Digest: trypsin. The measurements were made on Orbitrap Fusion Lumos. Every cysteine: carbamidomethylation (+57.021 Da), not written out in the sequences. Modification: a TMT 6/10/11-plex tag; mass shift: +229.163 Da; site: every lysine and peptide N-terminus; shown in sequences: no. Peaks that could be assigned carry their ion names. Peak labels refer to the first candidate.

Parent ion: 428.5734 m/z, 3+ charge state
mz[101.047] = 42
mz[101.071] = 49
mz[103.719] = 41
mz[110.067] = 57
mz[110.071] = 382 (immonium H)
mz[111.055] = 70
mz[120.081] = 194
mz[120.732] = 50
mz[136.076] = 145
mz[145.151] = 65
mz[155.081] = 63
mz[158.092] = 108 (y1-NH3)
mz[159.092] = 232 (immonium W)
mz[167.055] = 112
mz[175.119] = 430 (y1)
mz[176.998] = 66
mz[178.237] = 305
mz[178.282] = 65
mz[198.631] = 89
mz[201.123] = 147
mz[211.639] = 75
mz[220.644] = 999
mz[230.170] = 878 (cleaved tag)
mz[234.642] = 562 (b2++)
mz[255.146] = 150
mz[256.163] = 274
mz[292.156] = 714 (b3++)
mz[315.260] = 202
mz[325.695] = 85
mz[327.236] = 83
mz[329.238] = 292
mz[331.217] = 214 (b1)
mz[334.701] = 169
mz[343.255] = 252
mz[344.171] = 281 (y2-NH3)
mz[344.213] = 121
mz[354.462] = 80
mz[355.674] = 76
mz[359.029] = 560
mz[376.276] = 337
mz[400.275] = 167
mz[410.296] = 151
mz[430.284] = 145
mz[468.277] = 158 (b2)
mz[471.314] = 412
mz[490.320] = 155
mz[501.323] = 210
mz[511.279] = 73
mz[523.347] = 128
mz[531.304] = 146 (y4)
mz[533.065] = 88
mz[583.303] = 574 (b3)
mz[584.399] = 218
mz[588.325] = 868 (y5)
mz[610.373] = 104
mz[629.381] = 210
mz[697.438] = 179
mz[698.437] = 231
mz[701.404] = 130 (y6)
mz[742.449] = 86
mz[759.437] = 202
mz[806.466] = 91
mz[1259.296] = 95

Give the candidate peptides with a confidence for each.
1. THDIGGLWR [99%]

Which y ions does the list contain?
y1, y4, y5 and y6.

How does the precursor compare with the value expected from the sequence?
Compared with the calculated m/z (428.5734), the error amounts to -0.1 ppm.